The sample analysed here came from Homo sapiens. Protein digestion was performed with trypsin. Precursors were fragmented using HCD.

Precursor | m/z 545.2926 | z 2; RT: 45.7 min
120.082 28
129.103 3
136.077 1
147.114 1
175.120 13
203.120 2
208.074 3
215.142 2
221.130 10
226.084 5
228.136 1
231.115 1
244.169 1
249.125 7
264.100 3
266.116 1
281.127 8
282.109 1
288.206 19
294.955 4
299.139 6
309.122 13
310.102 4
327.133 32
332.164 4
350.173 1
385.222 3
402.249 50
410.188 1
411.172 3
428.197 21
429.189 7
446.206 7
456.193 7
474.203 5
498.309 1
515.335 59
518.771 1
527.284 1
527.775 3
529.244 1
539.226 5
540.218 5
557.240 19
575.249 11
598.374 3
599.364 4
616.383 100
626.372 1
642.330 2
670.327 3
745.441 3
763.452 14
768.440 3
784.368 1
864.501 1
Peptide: (pyro)-QNTFTLNLR
Reliability: 99%
Competing matches: none close
Mods: cyclisation to pyroglutamate on the N-terminus
Chemical formula: C48H76N14O15
Calculated monoisotopic mass: 1088.5615 Da
Precursor mass error: +8.4 ppm
Taxon: Homo sapiens
Neutral mass: 1088.571 Da
Fragment annotation:
120.08 immonium F
175.12 y1
208.07 b2-H2O
215.14 internal-TL
221.13 internal-TF-CO
226.08 b2
228.14 internal-LN
231.12 internal-TF-H2O
249.13 internal-TF
288.21 y2
299.14 a3
309.12 b3-H2O
310.10 b3-NH3
327.13 b3
332.16 internal-TFT-H2O
350.17 internal-TFT
385.22 y3-NH3
402.25 y3
446.21 a4
456.19 b4-H2O
474.20 b4
498.31 y4-NH3
515.34 y4
557.24 b5-H2O
575.25 b5
598.37 y5-H2O
616.38 y5
670.33 b6-H2O
745.44 y6-H2O
763.45 y6
784.37 b7-H2O
864.50 y7